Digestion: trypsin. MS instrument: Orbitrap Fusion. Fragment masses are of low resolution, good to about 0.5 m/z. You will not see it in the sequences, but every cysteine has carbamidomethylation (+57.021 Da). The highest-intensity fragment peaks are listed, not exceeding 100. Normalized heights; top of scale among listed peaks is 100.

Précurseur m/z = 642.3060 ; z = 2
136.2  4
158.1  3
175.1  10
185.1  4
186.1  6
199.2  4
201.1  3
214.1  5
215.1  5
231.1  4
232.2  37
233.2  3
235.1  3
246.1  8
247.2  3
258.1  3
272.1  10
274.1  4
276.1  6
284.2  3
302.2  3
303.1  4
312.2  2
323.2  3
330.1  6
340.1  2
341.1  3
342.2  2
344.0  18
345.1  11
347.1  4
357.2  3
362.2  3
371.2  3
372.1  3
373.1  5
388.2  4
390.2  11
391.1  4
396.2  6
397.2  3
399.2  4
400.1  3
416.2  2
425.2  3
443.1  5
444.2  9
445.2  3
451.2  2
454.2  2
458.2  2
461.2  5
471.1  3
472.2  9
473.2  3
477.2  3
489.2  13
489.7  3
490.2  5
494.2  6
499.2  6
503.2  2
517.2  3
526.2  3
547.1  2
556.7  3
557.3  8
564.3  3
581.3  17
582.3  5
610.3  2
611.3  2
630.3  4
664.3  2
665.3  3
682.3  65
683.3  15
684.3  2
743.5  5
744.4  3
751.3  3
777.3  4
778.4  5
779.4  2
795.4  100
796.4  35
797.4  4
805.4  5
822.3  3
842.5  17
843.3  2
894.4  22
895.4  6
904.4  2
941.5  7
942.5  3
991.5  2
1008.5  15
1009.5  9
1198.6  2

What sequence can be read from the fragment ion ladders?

The 2+ precursor ion, m/z 642.3060, has neutral mass 1282.597 Da.

We read the y series from the C-terminus, starting from water plus a proton (19.018):
y1 175.1: +156.1 = R
y2 232.2: +57.1 = G
y3 347.1: +114.9 = D
y4 494.2: +147.1 = F
y5 581.3: +87.1 = S
y6 682.3: +101.0 = T
y7 795.4: +113.1 = L/I
y8 894.4: +99.0 = V
y9 1008.5: +114.1 = N
From: last y ion; to: whole peptide (MH+); difference: 275.1 = possibly C(+57.02) + D, or F + K/Q, or K/Q + M(+15.99)

b ladder, read from the N-terminal end, beginning with a proton (1.007):
b(n) 276.1: +275.1 = possibly C(+57.02) + D, or F + K/Q, or K/Q + M(+15.99)
b(n) 390.2: +114.1 = N
b(n) 489.2: +99.0 = V

The steps fix [gap 275.1]NVLTSFDGR, where a mass stands for residues that they leave open. Read L as L or I.

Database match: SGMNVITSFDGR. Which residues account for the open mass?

275.1 Da is SGM, whose residues add up to 275.094.
Calculated mass 1282.598 Da; observed 1282.597 Da.

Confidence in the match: near certain
What each peak is: 795.4 -> y7, 682.3 -> y6, 232.2 -> y2, 796.4 -> y7 M+1, 894.4 -> y8, 581.3 -> y5, 1008.5 -> y9, 683.3 -> y6 M+1, 489.2 -> b5, 390.2 -> b4, 175.1 -> y1, 472.2 -> b5-NH3, 1009.5 -> y9 M+1, 895.4 -> y8 M+1, 276.1 -> b3, 330.1 -> y3-NH3, 494.2 -> y4, 373.1 -> b4-NH3, 461.2 -> a5, 582.3 -> y5 M+1, 214.1 -> y2-H2O, 778.4 -> y7-NH3, 347.1 -> y3, 564.3 -> y5-NH3, 471.1 -> b5-H2O, 158.1 -> y1-NH3, 362.2 -> a4, 258.1 -> b3-H2O, 477.2 -> y4-NH3, 665.3 -> y6-NH3, 473.2 -> b5-NH3 M+1, 991.5 -> y9-NH3, 664.3 -> y6-H2O, 779.4 -> y7-NH3 M+1